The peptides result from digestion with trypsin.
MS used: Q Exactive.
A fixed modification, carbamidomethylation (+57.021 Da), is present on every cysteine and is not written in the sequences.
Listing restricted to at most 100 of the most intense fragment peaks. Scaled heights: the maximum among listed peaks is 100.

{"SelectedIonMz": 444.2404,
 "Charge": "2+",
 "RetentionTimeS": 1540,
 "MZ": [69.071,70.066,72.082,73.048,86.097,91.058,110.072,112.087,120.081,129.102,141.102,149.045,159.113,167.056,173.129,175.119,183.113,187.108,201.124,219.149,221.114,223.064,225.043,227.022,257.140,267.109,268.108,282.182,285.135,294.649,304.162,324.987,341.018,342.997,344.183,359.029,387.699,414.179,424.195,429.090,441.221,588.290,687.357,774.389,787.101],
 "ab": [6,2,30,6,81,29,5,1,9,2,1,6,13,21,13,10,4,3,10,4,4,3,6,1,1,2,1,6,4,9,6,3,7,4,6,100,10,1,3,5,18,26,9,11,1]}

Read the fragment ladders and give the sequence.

The neutral mass is 886.466 Da for the 2+ precursor at m/z 444.2404.

y series from the C-terminal end, starting value H2O + H+ (19.018):
y1 175.119: +156.101 = R
y2 304.162: +129.043 = E
y3 441.221: +137.059 = H
y4 588.290: +147.069 = F
y5 687.357: +99.067 = V
y6 774.389: +87.032 = S
Whole peptide (MH+) minus the last y ion: 113.08 = L/I

ISVFHER matches; calculated mass 886.466 Da. The ladders do not distinguish L from I.

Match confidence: 99%
Assignments: 175.12: y(1), 304.16: y(2), 441.22: y(3), 588.29: y(4), 294.65: y(4)(2+), 687.36: y(5), 344.18: y(5)(2+), 774.39: y(6), 387.70: y(6)(2+), 201.12: b(2), 424.20: y(3)-17, 183.11: b(2)-18, 282.18: b(3)-18, 173.13: a(2), 159.11: int. SV-28, 187.11: int. SV, 257.14: int. FH-28, 267.11: int. HE, 285.14: int. FH, 414.18: int. FHE, 72.08: imm V, 86.10: imm L/I, 110.07: imm H, 112.09: imm R-17, 120.08: imm F